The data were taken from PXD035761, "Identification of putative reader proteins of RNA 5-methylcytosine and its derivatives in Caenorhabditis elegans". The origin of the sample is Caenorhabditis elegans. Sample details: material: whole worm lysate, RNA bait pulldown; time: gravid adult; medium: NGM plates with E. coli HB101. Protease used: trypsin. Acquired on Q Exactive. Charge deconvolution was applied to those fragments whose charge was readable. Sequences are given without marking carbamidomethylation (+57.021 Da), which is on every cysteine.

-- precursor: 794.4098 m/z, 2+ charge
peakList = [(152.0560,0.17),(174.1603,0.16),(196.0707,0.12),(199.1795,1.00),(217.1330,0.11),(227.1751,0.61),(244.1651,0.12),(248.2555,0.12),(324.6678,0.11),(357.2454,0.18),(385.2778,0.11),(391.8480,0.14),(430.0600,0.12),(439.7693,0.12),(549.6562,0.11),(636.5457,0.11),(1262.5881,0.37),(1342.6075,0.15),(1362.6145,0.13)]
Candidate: IIVSSDGDTDDLLPK
Estimated confidence: 90%
Chemical formula: C68H114N16O27
Monoisotopic mass: 1586.8039 Da
Precursor error: +0.7 ppm
Explained intensity: 56%
Bond coverage: 4 of 14
From protein: SUMO-activating enzyme subunit uba-2 (uba-2, Q9NAN1)
Residues: 478-492
Peaks accounted for:
ion	m/z
a2	199.18
b2	227.18
y2	244.17
y3	357.25
y12	1262.59